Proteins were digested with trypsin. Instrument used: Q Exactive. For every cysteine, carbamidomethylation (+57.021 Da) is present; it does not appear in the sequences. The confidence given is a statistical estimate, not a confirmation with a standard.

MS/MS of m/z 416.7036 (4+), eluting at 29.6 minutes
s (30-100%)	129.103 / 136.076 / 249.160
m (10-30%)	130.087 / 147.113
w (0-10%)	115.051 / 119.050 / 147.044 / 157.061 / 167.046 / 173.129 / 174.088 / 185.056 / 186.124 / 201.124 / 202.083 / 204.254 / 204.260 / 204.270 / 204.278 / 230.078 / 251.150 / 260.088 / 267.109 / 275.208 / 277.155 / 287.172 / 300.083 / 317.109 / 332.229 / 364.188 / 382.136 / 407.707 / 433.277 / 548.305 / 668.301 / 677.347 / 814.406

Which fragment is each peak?
129.103	y1-H2O
130.087	y1-NH3
136.076	immonium Y
147.113	y1
173.129	LS-CO internal
174.088	SN-CO internal
186.124	GK internal
201.124	LS internal
202.083	SN internal
230.078	ND internal
249.160	a2
251.150	LH internal
260.088	DGS internal
267.109	HE internal
275.208	y2
277.155	b2
287.172	TGK internal
317.109	SND internal
332.229	y3
364.188	b3
382.136	HED internal
407.707	y7 2+
433.277	y4
548.305	y5
677.347	y6
814.406	y7

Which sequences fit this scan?
YLSNDGSLHEDTGKK - high

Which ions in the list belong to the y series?
y1, y2, y3, y4, y5, y6 and y7.

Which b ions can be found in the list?
b2 and b3.

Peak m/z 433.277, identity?
m/z 433.277 is labelled y4, which refers to the last 4 residues (TGKK), charge 1+.